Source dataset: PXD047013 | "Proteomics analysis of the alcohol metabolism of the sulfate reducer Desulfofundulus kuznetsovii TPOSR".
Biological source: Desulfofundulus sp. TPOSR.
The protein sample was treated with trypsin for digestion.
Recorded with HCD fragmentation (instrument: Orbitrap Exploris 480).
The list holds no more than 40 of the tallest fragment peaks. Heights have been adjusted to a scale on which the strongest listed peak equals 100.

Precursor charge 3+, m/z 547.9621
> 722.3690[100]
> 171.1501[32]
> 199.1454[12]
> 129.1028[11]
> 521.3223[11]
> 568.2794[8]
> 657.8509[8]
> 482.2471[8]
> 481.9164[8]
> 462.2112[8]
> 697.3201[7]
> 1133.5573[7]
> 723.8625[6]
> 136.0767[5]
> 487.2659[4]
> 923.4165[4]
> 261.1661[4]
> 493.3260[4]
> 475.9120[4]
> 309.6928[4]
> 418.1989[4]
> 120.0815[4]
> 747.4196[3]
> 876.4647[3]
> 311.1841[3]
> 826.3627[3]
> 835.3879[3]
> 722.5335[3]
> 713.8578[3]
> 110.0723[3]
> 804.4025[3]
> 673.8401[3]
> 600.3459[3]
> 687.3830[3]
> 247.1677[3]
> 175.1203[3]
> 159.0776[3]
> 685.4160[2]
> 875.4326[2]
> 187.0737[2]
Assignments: {"568.28": "y4+", "697.32": "y5+", "826.36": "y6+", "923.42": "y7+", "462.21": "y7++", "1133.56": "y9+", "673.84": "y11++", "722.37": "y12++", "481.92": "y12+++", "199.15": "b2+", "713.86": "y12-NH3++", "171.15": "a2+", "311.18": "internal PGR", "521.32": "internal PGRPI", "136.08": "imm. Y", "482.25": "y12+++ 13C"}
Call: VVPGRPIPEEYTRE
Estimated confidence: 99%
Theoretical neutral mass: 1640.8522 Da
Matched intensity: 71%
Bond coverage: 7 of 13
Protein match: Formate--tetrahydrofolate ligase (fhs, A0A1M6DXT7)
Protein positions: 364-377
Observed mass: 1640.864 Da
Termini: one end was not made by the enzyme